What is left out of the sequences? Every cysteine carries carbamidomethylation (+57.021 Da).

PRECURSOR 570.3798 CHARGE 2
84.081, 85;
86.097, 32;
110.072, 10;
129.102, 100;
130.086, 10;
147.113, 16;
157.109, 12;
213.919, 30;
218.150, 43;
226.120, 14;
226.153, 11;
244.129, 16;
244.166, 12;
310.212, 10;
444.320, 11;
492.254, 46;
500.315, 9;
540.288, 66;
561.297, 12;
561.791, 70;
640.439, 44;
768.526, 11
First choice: KDKKPVLIAK
Chance of being right: 99%
Protein: Translation elongation factor EF1B beta/delta subunit guanine nucleotide exchange domain-containing protein (DPMN_124029, A0A9D4GVE3); Protein positions: 173-182; Taxon: Dreissena polymorpha; Precursor neutral mass: 1138.745 Da; Order not fixed by the main ion series: K1-D2, P5-V6
Annotated peaks:
84.081, 85 <immonium K-NH3>;
86.097, 32 <immonium L/I>;
110.072, 10 <?>;
129.102, 100 <y1-H2O>;
130.086, 10 <y1-NH3>;
147.113, 16 <y1>;
157.109, 12 <?>;
213.919, 30 <?>;
218.150, 43 <y2>;
226.120, 14 <b2-H2O>;
226.153, 11 <?>;
244.129, 16 <b2>;
244.166, 12 <?>;
310.212, 10 <PVL internal>;
444.320, 11 <y4>;
492.254, 46 <?>;
500.315, 9 <b4>;
540.288, 66 <?>;
561.297, 12 <?>;
561.791, 70 <?>;
640.439, 44 <y6>;
768.526, 11 <?>

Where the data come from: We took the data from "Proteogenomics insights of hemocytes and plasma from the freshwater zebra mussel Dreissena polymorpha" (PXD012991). Derived from Dreissena polymorpha. Proteolytic enzyme: trypsin. Spectra from Q Exactive.